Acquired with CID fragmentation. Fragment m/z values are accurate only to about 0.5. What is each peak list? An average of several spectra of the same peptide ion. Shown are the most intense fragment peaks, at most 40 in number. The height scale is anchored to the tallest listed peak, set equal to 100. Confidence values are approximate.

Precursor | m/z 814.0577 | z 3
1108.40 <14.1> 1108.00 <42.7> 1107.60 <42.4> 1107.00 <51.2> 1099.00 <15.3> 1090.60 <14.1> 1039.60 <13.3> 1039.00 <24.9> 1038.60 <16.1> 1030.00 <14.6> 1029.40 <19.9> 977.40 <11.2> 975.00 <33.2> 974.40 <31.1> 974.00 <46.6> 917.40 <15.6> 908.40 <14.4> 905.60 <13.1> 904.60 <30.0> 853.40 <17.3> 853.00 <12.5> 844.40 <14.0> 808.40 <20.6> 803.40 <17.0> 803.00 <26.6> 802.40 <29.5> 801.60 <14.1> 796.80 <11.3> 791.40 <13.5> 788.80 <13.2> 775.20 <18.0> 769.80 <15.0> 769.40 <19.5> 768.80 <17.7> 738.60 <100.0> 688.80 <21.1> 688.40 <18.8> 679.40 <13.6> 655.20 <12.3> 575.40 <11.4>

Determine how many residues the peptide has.
Residues: 21.

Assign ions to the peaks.
575.40 is y5, 791.40 is y7, 904.60 is y8, 688.40 is y12++, 853.40 is y15++, 917.40 is y16++, 974.00 is y17++, 1038.60 is y18++, 1107.00 is y19++, 738.60 is y19+++, 768.80 is b13++, 1090.60 is y10 or b19++, 808.40 is parent-H2O+++, 905.60 is y8 13C

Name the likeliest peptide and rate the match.
* VQHELEEAEERADISESQVNK, 99%

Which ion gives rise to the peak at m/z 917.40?
The annotation at m/z 917.40 is y16++, which stands for the last 16 residues (EEAEERADISESQVNK), charge 2+.

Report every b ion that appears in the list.
b13.

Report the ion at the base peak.
The signal at m/z 738.60 is annotated y19+++: the last 19 residues (HELEEAEERADISESQVNK), charge 3+.

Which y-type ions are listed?
y5, y7, y8, y12, y15, y16, y17, y18 and y19.